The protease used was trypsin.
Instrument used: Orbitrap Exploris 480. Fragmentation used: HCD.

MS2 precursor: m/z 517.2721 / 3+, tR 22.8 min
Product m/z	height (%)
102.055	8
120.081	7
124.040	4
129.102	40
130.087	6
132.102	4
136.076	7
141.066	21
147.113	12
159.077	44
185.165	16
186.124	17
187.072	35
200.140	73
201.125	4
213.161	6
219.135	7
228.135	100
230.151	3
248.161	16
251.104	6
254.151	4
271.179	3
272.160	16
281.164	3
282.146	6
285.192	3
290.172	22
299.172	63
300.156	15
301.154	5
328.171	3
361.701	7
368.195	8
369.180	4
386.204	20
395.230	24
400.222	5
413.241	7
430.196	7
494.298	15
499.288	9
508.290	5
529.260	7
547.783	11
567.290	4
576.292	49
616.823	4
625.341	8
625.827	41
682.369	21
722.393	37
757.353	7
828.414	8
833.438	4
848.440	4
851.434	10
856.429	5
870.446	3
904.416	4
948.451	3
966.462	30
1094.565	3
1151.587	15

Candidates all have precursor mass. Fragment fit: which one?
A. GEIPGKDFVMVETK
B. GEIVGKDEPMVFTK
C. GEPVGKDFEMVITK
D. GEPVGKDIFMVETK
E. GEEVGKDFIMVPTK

The answer is GEIVGKDEPMVFTK, option B.

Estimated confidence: firm, 99%
Peaks accounted for: {"147.113": "y1", "248.161": "y2", "395.230": "y3", "494.298": "y4", "625.341": "y5", "722.393": "y6", "361.701": "y6++", "851.434": "y7", "966.462": "y8", "1094.565": "y9", "547.783": "y9++", "1151.587": "y10", "576.292": "y10++", "625.827": "y11++", "682.369": "y12++", "187.072": "b2", "300.156": "b3", "828.414": "b8", "129.102": "y1-H2O", "130.087": "y1-NH3", "230.151": "y2-H2O", "948.451": "y8-H2O", "567.290": "y10-H2O++", "616.823": "y11-H2O++", "282.146": "b3-H2O", "159.077": "a2", "272.160": "a3", "185.165": "internal IV-CO", "186.124": "internal GK", "213.161": "internal IV", "285.192": "internal VGK", "301.154": "internal GKD", "328.171": "internal PMV", "400.222": "internal VGKD", "430.196": "internal GKDE", "102.055": "E immonium", "120.081": "F immonium"}